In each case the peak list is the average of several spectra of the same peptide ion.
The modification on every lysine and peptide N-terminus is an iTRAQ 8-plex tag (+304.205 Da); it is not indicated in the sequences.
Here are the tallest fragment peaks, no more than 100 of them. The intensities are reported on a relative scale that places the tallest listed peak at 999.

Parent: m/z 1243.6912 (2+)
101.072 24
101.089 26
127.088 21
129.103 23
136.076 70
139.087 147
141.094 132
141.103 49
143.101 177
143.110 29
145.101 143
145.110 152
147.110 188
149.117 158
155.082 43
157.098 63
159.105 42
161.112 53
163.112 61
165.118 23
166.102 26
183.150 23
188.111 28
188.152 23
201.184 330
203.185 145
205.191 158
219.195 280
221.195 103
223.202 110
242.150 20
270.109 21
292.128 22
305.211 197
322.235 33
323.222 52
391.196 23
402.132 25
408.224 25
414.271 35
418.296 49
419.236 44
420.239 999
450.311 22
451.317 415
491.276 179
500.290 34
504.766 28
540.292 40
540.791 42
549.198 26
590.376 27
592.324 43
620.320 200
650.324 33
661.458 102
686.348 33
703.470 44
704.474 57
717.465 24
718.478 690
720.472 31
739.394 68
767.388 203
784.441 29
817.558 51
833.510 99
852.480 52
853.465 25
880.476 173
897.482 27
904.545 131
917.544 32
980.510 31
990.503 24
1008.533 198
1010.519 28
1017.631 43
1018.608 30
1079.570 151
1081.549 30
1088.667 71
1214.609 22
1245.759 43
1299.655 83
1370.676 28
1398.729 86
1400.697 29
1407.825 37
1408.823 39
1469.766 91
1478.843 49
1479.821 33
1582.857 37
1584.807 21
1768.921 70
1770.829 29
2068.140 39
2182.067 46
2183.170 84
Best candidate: N[+0.9840]AEFLQAYGVAIADGPLK
Confidence: 99%
Alternatives: none
PTMs: deamidation on N1
Elemental formula: C100[13C]14H180N26[15N]2O33
Intensity explained: 55%
Protein: Thiol peroxidase (tpx, P0A862)
Location: 111-128
Protein's organism: Escherichia coli
Assigned peaks: Q immonium (101.072) | int(GP-28) (127.088) | int(GV-28) (129.103) | Y immonium (136.076) | int(GP) (155.082) | int(GV) (157.098) | int(LQ) (242.150) | int(DGP) (270.109) | int(AYG) (292.128) | tag ion (305.211) | int(AYGV) (391.196) | b1 (420.239) | y1 (451.317) | b2 (491.276) | a3 (592.324) | b3 (620.320) | y3 (661.458) | y4 (718.478) | a4 (739.394) | b4 (767.388) | y5 (833.510) | a5 (852.480) | b5 (880.476) | y6 (904.545) | b6 (1008.533) | y7 (1017.631) | b7 (1079.570) | y8 (1088.667) | b9 (1299.655) | b10 (1398.729) | y11 (1407.825) | y11 iso1 (1408.823) | b11 (1469.766) | y12 (1478.843) | b12 (1582.857) | b14 (1768.921)

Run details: Sample source (organism): Escherichia coli. The experiment used HCD for fragmentation.